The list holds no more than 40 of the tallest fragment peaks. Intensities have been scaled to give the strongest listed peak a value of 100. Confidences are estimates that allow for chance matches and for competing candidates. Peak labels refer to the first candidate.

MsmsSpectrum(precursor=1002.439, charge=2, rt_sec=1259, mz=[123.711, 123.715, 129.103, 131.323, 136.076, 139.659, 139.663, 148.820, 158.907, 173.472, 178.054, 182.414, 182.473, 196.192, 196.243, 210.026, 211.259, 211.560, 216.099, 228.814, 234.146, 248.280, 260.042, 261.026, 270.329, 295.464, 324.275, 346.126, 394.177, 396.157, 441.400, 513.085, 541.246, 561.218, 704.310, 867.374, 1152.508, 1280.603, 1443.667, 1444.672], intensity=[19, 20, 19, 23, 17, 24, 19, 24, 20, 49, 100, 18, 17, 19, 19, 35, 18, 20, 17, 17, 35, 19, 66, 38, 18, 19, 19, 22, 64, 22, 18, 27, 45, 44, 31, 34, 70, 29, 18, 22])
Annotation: [(1152.51, "y9"), (394.18, "y3"), (541.25, "y4"), (561.22, "b5"), (234.15, "y2"), (867.37, "y6"), (704.31, "y5"), (1280.60, "y10"), (346.13, "int. SEE"), (1444.67, "y11 isotope"), (129.10, "y1-H2O"), (1443.67, "y11"), (216.10, "b2"), (136.08, "imm(Y)")]
ID: (cam)-ASSEEYKGEVYYFC(cam)SK (0.65); alternatively another sequence or form (0.35)
Measured neutral mass: 2002.863 Da

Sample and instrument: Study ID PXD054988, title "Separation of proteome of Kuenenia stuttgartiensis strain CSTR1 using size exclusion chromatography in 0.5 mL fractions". The biological source of the sample is Candidatus Kuenenia stuttgartensis. Experimental condition: run type: fraction series; strain: CSTR1; material: cell extract; extract: size exclusion fraction F18 (0.5 mL); fraction: F18. The digesting enzyme was trypsin. Fragment spectra were generated by HCD and measured on Orbitrap Fusion.